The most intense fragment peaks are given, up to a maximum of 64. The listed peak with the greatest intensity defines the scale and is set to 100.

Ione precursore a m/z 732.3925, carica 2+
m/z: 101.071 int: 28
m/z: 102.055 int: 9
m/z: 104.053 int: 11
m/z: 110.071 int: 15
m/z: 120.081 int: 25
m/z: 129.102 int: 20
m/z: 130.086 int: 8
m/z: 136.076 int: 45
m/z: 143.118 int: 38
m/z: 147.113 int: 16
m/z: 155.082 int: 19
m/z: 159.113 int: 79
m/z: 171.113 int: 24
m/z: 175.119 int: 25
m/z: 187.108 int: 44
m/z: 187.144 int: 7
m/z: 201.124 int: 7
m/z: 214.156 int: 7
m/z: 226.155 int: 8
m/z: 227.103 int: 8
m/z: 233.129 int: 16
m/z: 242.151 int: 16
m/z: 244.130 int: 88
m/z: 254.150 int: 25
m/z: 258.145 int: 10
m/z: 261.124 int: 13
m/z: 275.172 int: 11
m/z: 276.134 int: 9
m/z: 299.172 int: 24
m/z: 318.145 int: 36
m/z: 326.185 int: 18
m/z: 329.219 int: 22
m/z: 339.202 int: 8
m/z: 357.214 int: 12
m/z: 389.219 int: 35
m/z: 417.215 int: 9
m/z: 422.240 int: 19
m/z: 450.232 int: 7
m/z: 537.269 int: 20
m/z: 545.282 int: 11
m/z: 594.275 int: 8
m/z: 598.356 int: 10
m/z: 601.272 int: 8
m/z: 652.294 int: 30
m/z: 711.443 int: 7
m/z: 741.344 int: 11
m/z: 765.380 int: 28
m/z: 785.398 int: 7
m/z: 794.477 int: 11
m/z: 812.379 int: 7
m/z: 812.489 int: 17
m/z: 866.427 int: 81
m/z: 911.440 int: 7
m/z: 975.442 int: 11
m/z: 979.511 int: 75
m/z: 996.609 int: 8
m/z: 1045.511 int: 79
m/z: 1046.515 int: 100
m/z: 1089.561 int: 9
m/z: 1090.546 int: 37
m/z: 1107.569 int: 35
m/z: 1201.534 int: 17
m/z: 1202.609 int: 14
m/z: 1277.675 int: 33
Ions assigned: [(147.113, "y1"), (275.172, "y2"), (422.240, "y3"), (537.269, "y4"), (652.294, "y5"), (765.380, "y6"), (866.427, "y7"), (979.511, "y8"), (1107.569, "y9"), (1277.675, "y11"), (187.108, "b2"), (244.130, "b3"), (357.214, "b4"), (598.356, "b6"), (812.489, "b8"), (129.102, "y1-18"), (130.086, "y1-17"), (258.145, "y2-17"), (1089.561, "y9-18"), (1090.546, "y9-17"), (545.282, "y9-18(2+)"), (339.202, "b4-18"), (794.477, "b8-18"), (159.113, "a2"), (329.219, "a4"), (143.118, "GL-28 internal"), (171.113, "GL internal"), (214.156, "LQ-28 internal"), (242.151, "LQ internal"), (276.134, "FQ internal"), (299.172, "GLQ internal"), (101.071, "imm. Q"), (120.081, "imm. F")]
Proposed peptide: SVGLQLTLDDFQK
Certainty: almost certain, 99%
Lower-ranked matches: none close
Modifications: none | Elemental formula: C65H106N16O22 | Bond coverage: 11 of 12 | Stretches of unproven order: S1-V2

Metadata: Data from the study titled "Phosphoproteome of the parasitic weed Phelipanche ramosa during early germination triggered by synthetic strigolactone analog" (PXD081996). Recorded for this sample: organism: Phelipanche ramosa; material: seeds. The proteins were cleaved with trypsin. Instrument = Orbitrap Exploris 240; fragmentation = HCD.